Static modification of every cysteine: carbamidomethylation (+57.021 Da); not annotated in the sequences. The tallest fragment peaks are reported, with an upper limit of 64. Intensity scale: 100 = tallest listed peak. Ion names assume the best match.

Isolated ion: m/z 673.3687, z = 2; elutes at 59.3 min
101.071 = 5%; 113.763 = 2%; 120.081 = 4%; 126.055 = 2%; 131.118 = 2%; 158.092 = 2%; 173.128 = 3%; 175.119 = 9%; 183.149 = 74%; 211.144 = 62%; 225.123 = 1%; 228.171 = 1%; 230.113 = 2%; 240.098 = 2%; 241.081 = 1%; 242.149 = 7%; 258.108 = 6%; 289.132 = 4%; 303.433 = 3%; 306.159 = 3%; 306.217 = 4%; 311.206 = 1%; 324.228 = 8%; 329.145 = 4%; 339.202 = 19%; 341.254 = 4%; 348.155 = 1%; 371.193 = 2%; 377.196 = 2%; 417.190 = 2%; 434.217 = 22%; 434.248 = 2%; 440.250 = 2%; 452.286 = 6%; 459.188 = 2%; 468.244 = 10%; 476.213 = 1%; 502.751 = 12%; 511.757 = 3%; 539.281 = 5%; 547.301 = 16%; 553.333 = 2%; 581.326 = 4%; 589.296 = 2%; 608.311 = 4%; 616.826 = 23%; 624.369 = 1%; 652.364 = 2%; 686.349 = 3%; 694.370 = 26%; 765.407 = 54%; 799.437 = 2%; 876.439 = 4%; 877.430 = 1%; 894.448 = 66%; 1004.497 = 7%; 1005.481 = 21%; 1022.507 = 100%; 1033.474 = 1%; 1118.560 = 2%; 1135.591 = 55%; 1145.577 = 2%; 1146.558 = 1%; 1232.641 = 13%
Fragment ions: 175.119 [y1], 306.159 [y2], 377.196 [y3], 434.217 [y4], 547.301 [y5], 694.370 [y6], 765.407 [y7], 894.448 [y8], 1022.507 [y9], 511.757 [y9++], 1135.591 [y10], 1232.641 [y11], 616.826 [y11++], 211.144 [b2], 324.228 [b3], 452.286 [b4], 581.326 [b5], 652.364 [b6], 799.437 [b7], 158.092 [y1-NH3], 289.132 [y2-NH3], 417.190 [y4-NH3], 876.439 [y8-H2O], 877.430 [y8-NH3], 1004.497 [y9-H2O], 1005.481 [y9-NH3], 502.751 [y9-H2O++], 1118.560 [y10-NH3], 608.311 [y11-NH3++], 306.217 [b3-H2O], 183.149 [a2], 553.333 [a5], 624.369 [a6], 230.113 [QE-CO internal], 240.098 [QE-H2O internal], 242.149 [IQ internal], 258.108 [QE internal], 329.145 [QEA internal], 339.202 [PIQ internal], 348.155 [EAF internal], 371.193 [IQE internal], 468.244 [PIQE internal], 476.213 [QEAF internal], 539.281 [PIQEA internal], 686.349 [PIQEAF internal], 101.071 [immonium Q], 120.081 [immonium F]
Top candidate: LPIQEAFLGAMR (99%)
Formula: C61H100N16O16S
Matched intensity: 96%
Cleavages seen: 11 of 11
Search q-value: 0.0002
Observed mass: 1344.723 Da

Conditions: The peptides come from proteins digested with trypsin. Instrument | Q Exactive HF-X.